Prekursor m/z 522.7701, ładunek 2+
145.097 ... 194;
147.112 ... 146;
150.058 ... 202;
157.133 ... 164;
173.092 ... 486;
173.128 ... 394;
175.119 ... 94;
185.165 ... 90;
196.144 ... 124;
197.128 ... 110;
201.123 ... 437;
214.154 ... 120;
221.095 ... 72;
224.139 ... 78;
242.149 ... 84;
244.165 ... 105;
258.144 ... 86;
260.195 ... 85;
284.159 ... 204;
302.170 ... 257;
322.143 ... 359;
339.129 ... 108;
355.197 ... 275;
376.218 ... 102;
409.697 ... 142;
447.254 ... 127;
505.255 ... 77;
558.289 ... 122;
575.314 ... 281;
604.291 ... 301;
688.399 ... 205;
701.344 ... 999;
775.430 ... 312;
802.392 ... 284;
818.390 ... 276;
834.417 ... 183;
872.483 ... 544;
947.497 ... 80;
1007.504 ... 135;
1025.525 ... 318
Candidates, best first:
* DGPSIQATQK, firm
PTMs: none; Formula: C43H73N13O17; Theoretical neutral mass: 1043.5247 Da; Precursor mass error: +0.9 ppm; Intensity explained: 26%; Order not shown by the fragments: D1-G2, T8-Q9
Marked peaks: 147.112 [y1]; 376.218 [y3]; 447.254 [y4]; 575.314 [y5]; 688.399 [y6]; 775.430 [y7]; 872.483 [y8]; 258.144 [y2-NH3]; 558.289 [y5-NH3]; 339.129 [b4-H2O]; 355.197 [int. GPSI]

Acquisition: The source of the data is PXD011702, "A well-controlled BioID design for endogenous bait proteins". Taxonomy: Homo sapiens. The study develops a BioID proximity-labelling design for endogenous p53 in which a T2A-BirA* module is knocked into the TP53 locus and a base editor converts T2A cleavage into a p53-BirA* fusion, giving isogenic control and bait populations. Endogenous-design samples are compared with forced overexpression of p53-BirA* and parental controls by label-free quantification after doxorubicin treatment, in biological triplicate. Sample details: strain: HCT116; material: cells; treatment: doxorubicin and biotin; dose: doxorubicin 1 µM; biotin 50 µM; time: 24 h; medium: McCoy's 5A with dialyzed FBS; extract: streptavidin enrichment of biotinylated proteins. Protein cleavage by trypsin. MS instrument: Q Exactive. Where isotope peaks gave a fragment's charge, it was converted to its singly charged m/z.